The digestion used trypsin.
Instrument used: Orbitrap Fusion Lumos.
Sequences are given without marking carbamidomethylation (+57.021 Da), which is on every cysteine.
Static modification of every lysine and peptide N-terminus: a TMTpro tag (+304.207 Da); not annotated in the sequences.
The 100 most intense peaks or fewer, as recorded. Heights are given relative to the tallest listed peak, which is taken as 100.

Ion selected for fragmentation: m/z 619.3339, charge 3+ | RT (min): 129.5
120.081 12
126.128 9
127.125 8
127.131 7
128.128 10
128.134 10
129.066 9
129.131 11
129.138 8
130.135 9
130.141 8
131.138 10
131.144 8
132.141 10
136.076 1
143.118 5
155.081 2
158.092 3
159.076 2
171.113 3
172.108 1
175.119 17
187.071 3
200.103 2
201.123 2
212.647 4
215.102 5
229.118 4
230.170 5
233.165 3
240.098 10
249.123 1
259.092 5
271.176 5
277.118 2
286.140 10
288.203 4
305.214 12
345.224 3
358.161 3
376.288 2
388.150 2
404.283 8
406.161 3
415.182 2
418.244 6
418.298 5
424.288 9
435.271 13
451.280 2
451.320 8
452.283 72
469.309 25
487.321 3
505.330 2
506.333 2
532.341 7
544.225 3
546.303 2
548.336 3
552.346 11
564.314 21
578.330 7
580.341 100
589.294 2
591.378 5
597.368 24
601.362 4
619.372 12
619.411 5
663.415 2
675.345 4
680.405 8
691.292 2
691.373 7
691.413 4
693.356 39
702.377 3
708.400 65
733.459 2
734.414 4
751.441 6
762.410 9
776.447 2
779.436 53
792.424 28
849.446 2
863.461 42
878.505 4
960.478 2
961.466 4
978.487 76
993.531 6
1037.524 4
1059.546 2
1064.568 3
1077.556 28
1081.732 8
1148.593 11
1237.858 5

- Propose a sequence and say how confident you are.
  FQQAVDAVEEFLR
Probability correct: 99%
Not ruled out: none found

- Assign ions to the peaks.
  * 120.081 = imm. F
* 126.128 = reporter
* 127.125 = reporter
* 127.131 = reporter
* 128.128 = reporter
* 128.134 = reporter
* 129.131 = reporter
* 129.138 = reporter
* 130.135 = reporter
* 130.141 = reporter
* 131.138 = reporter
* 131.144 = reporter
* 132.141 = reporter
* 143.118 = internal AV-28
* 158.092 = y1-17
* 159.076 = internal DA-28
* 171.113 = internal AV
* 172.108 = internal QA-28
* 175.119 = y1
* 187.071 = internal DA
* 200.103 = internal QA
* 201.123 = internal VE-28
* 215.102 = internal VD
* 229.118 = internal VE
* 249.123 = internal EF-28
* 259.092 = internal EE
* 271.176 = y2-17
* 277.118 = internal EF
* 286.140 = internal AVD
* 288.203 = y2
* 305.214 = tag ion
* 358.161 = internal VEE
* 388.150 = internal EEF-18
* 406.161 = internal EEF
* 415.182 = internal DAVE
* 418.244 = y3-17
* 424.288 = a1
* 435.271 = y3
* 452.283 = b1
* 546.303 = y4-18
* 552.346 = a2
* 564.314 = y4
* 580.341 = b2
* 675.345 = y5-18
* 680.405 = a3
* 691.373 = b3-17
* 693.356 = y5
* 708.400 = b3
* 751.441 = a4
* 762.410 = b4-17
* 779.436 = b4
* 792.424 = y6
* 863.461 = y7
* 878.505 = b5
* 960.478 = y8-18
* 961.466 = y8-17
* 978.487 = y8
* 993.531 = b6
* 1059.546 = y9-18
* 1064.568 = b7
* 1077.556 = y9
* 1148.593 = y10

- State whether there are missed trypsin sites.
  Zero missed sites.

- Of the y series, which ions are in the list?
  y1, y2, y3, y4, y5, y6, y7, y8, y9 and y10.